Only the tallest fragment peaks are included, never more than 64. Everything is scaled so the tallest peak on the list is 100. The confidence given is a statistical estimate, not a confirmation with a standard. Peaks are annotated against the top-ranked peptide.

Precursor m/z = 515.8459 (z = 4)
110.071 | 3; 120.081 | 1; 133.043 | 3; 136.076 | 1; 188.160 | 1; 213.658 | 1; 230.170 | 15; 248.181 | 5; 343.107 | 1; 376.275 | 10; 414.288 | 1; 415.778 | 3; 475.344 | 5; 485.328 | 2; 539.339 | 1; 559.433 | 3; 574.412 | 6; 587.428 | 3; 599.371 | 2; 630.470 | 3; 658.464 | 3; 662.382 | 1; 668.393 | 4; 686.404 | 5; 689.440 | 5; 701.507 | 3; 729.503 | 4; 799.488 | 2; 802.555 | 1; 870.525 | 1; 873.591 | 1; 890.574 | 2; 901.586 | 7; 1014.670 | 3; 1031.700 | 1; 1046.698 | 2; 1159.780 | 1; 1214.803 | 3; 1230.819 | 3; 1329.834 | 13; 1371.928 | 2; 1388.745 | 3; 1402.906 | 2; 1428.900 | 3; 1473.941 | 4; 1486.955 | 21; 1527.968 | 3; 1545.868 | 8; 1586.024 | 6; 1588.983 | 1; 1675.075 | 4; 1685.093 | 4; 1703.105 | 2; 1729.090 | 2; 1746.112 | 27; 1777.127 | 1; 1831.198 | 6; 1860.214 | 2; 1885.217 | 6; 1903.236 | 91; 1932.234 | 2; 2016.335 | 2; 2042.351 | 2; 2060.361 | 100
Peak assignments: 376.275: y1 +K[+229.1629] | 475.344: y2 +V | 574.412: y3 +V | 689.440: y4 +D | 1046.698: y5 +K[+229.1629] | 1159.780: y6 +L | 1230.819: y7 +A | 1402.906: y9 +AT | 1473.941: y10 +A | 587.428: b1 +[+229.1629]-K[+229.1629] | 658.464: b2 +A | 729.503: b3 +A | 415.778: b4^2+ +T | 901.586: b5 +A | 1014.670: b6 +L | 1371.928: b7 +K[+229.1629] | 1486.955: b8 +D | 1586.024: b9 +V | 1685.093: b10 +V | 559.433: a1 | 630.470: a2 | 701.507: a3 | 873.591: a5 | 2060.361: parent | 230.170: tag ion
Putative peptide: [+229.1629]-K[+229.1629]AATALK[+229.1629]DVVK[+229.1629]
Chance of being right: 99%
Modifications: a TMT 6/10/11-plex tag on the N-terminus, a TMT 6/10/11-plex tag on K1, a TMT 6/10/11-plex tag on K7 and a TMT 6/10/11-plex tag on K11
Formula: C83[13C]16H174N18[15N]4O23
Monoisotopic mass: 2059.3540 Da
Error: +0.2 ppm
Bond coverage: 10 of 10
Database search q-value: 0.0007
Observed mass: 2059.354 Da
Residues the ladder does not order: none

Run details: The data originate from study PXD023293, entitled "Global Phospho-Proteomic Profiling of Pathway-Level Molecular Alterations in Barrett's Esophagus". The material is from Homo sapiens. Proteins were subjected to digestion with trypsin. The mass spectrometer was Q Exactive HF-X. Fragment m/z values are singly charged equivalents where a charge could be assigned, and as recorded otherwise.